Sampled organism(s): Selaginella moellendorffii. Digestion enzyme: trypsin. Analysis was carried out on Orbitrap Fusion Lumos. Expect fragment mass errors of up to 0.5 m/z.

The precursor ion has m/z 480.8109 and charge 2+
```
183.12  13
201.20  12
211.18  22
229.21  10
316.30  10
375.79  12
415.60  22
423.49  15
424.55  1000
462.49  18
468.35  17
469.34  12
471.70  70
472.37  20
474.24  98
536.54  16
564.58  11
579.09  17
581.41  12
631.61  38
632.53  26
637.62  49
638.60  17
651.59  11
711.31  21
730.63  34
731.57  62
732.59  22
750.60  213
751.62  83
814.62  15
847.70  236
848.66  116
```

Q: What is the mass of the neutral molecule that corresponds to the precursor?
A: 959.607 Da, obtained as 2 × (m/z − 1.00728).

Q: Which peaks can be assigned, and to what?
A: y_7++ at 424.55; y_7+ at 847.70; y_6+ at 750.60; y_7+ 13C at 848.66; y_6+ 13C at 751.62; y_5+ at 637.62; y_7-H2O++ at 415.60; b_2+ at 211.18; y_5+ 13C at 638.60; b_7+ at 814.62; b_6+ at 651.59

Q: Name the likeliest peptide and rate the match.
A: IPLTLIYK (confident)

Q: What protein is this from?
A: Water stress and hypersensitive response domain-containing protein (SELMODRAFT_437238, D8QPJ9), residues 125 to 132; it is shared, with other genes numbering 1.

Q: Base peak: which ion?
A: At m/z 424.55: y_7++, corresponding to the last 7 residues (PLTLIYK), charge 2+.

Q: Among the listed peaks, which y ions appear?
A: y5, y6 and y7.

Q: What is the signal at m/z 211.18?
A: It is b_2+ at m/z 211.18: the first 2 residues (IP), charge 1+.